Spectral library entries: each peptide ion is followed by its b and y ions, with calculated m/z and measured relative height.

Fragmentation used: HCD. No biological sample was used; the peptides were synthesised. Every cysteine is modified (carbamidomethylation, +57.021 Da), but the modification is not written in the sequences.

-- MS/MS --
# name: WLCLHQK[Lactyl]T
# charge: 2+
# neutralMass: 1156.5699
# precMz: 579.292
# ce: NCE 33
# Ion m/z,Abundance,annotation
120.07,430,y1
300.17,1255,b2
320.18,667,y2
419.71,10000,b6^2
448.24,1357,y3
585.30,2103,y4
698.38,1124,y5
971.50,567,y7

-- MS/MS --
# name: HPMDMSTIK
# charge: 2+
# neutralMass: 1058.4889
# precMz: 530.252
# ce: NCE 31
# Ion m/z,Abundance,annotation
147.11,9438,y1
235.12,7842,b2
241.10,168,b4^2
260.20,4014,y2
350.13,484,b6^2
361.24,1066,y3
366.16,618,b3
448.28,640,y4
461.72,5107,y8^2
481.19,829,b4
579.32,1823,y5
612.23,579,b5
694.34,2856,y6
699.26,278,b6
800.31,1207,b7
825.38,3325,y7
913.39,300,b8
922.44,10000,y8

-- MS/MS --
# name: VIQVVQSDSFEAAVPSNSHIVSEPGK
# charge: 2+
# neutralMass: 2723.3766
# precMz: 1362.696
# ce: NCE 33
# Ion m/z,Abundance,annotation
147.11,521,y1
204.13,662,y2
213.16,1522,b2
301.19,4924,y3
341.22,9458,b3
430.23,464,y4
440.29,6304,b4
517.26,822,y5
539.36,1821,b5
616.33,1539,y6
667.41,600,b6
729.41,660,y7
866.47,618,y8
953.51,628,y9
1232.62,496,b11
1251.63,10000,y12
1350.70,1799,y13
1421.74,1339,y14
1492.78,763,y15
1621.82,747,y16
1768.89,526,y17

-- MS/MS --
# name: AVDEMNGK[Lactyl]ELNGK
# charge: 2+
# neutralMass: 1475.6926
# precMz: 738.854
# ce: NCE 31
# Ion m/z,Abundance,annotation
147.11,2004,y1
171.11,10000,b2
204.13,5645,y2
286.14,7817,b3
318.18,6968,y3
415.18,4229,b4
431.26,3835,y4
466.25,62,y8^2
531.77,451,y9^2
546.22,490,b5
560.30,5176,y5
580.27,39,b10^2
596.29,228,y10^2
637.29,173,b11^2
653.80,374,y11^2
660.27,216,b6
760.42,1707,y6
817.44,7725,y7
917.40,312,b8
931.48,8848,y8
1046.45,143,b9
1062.52,5977,y9
1159.53,39,b10
1191.57,2600,y10
1273.57,144,b11
1306.59,6538,y11
1330.59,11,b12
1405.66,41,y12

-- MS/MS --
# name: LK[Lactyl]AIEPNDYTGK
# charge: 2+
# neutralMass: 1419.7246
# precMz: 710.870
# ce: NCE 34
# Ion m/z,Abundance,annotation
147.11,661,y1
204.13,850,y2
305.18,1350,y3
314.21,6406,b2
385.24,6294,b3
468.25,1968,y4
498.33,511,b4
583.27,903,y5
627.37,138,b5
654.33,268,y11^2
697.32,393,y6
794.37,10000,y7
923.41,2847,y8
1036.49,2996,y9
1107.53,7056,y10
1307.65,269,y11

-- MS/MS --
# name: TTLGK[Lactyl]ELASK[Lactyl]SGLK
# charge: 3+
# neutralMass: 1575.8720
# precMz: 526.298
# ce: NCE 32
# Ion m/z,Abundance,annotation
147.11,4407,y1
203.10,3008,b2
260.20,1064,y2
287.17,764,b5^2
302.69,334,y5^2
317.22,2632,y3
346.20,1853,y6^2
351.69,995,b6^2
373.21,363,b4
381.72,527,y7^2
404.25,3193,y4
438.26,194,y8^2
573.32,2396,b5
587.32,2439,b10^2
604.37,1737,y5
691.40,7959,y6
702.37,3083,b6
762.44,10000,y7
815.45,1089,b7
875.52,1781,y8
1004.56,963,y9
1204.68,470,y10
1261.70,131,y11

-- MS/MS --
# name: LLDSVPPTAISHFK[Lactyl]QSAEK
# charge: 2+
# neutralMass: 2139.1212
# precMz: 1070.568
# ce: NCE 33
# Ion m/z,Abundance,annotation
147.11,1376,y1
227.18,6665,b2
276.16,966,y2
342.20,4282,b3
347.19,1016,y3
429.23,2437,b4
434.22,2025,y4
562.28,1327,y5
623.82,484,y10^2
758.39,2759,y13^2
762.40,2413,y6
806.92,8721,y14^2
823.46,1471,b8
909.47,2944,y7
1046.53,2225,y8
1133.56,4717,y9
1246.64,1159,y10
1317.68,1750,y11
1418.73,1566,y12
1515.78,2930,y13
1612.83,10000,y14

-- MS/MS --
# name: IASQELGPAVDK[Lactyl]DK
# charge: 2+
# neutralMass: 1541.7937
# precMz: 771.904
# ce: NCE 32
# Ion m/z,Abundance,annotation
147.11,1606,y1
185.13,2546,b2
262.14,1669,y2
272.16,1605,b3
422.72,147,y7^2
462.26,2437,y3
529.26,1763,b5
577.28,2278,y4
636.33,682,y11^2
676.35,1353,y5
747.39,398,y6
844.44,4536,y7
901.46,10000,y8
1014.55,4089,y9
1143.59,2793,y10
1271.65,174,y11
1358.68,881,y12
1429.72,101,y13

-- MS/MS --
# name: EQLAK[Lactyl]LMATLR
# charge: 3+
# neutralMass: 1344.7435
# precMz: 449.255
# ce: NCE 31
# Ion m/z,Abundance,annotation
175.12,3840,y1
230.65,56,y4^2
258.11,1207,b2
288.20,1043,y2
296.17,599,y5^2
321.68,785,b5^2
371.19,1179,b3
389.25,2842,y3
452.77,26,y7^2
460.29,10000,y4
488.29,34,y8^2
586.32,20,b10^2
591.33,6265,y5
642.35,1942,b5
704.41,1714,y6
755.43,1131,b6
904.53,211,y7
975.57,51,y8

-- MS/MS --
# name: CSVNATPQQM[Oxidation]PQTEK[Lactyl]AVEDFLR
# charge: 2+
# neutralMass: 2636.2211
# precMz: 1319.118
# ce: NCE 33
# Ion m/z,Abundance,annotation
175.12,5107,y1
435.27,5952,y3
550.30,2715,y4
679.34,4172,y5
778.41,1917,y6
849.45,3704,y7
1002.99,2227,y16^2
1049.56,2402,y8
1178.61,2294,y9
1279.65,3315,y10
1504.76,10000,y12